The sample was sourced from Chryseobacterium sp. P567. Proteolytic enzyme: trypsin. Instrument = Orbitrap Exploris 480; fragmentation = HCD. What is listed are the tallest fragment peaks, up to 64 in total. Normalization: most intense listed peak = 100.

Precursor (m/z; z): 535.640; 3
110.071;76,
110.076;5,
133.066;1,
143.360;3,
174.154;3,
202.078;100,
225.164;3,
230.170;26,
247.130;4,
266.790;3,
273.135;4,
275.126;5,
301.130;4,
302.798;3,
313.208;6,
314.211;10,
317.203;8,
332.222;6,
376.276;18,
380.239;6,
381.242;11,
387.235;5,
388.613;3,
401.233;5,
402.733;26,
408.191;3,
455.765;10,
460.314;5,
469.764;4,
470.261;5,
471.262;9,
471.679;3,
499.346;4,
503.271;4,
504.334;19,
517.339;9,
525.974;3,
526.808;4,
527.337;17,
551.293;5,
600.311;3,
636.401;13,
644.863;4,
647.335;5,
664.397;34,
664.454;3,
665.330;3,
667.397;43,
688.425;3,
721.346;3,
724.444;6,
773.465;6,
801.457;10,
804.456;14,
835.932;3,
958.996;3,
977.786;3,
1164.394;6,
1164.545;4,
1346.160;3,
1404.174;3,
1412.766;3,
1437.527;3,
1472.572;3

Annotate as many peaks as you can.
110.071: imm(H); 667.397: y3; 664.397: b4; 402.733: y4++; 230.170: intact tag; 504.334: y2; 376.276: y1; 527.337: b3; 804.456: y4; 636.401: a4; 801.457: b5; 471.262: y5++; 317.203: b1; 773.465: a5; 551.293: b7++; 401.233: b5++; 275.126: internal-HH; 273.135: internal-HY-CO; 499.346: a3; 644.863: y8++; 469.764: b6++; 247.130: internal-HH-CO; 301.130: internal-HY

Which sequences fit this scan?
[TMT6plex]-SPLHHHYQK[TMT6plex], 99%